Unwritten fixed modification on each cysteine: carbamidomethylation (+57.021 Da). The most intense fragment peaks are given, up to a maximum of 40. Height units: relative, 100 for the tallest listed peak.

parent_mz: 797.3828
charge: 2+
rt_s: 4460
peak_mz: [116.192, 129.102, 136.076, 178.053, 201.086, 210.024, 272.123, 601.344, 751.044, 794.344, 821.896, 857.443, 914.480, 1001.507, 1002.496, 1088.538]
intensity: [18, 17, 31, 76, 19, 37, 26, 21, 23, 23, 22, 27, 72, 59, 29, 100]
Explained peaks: 601.34: y7; 857.44: y11; 914.48: y12 +G; 1001.51: y13 +S; 1088.54: y14 +S; 201.09: b2 +EA; 272.12: b3 +A; 136.08: imm. Y
Candidate: EAAAYSSGGGAAGAGLAGR
Match probability: 0.90
Modified residues: none | Chemical formula: C65H104N22O25 | Calculated mass: 1592.7543 Da | Mass error: -2.0 ppm | Bonds covered: 7 of 18 | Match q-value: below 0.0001 | From protein: Transcription factor GATA-4 (GATA4, P43694) | Species: Homo sapiens | Precursor neutral mass: 1592.751 Da

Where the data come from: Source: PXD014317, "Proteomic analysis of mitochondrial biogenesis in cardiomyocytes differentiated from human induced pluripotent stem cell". The study's record names Homo sapiens and Mus musculus. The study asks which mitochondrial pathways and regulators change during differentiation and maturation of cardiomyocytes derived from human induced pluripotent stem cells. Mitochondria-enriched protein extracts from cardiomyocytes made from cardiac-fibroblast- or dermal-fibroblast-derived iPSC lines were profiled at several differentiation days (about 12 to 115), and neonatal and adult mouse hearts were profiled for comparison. Sample details: material: iPSC-derived cardiomyocytes; time: day 105 of differentiation; extract: mitochondria-enriched protein extract. Protease used: trypsin. Instrument used: Q Exactive.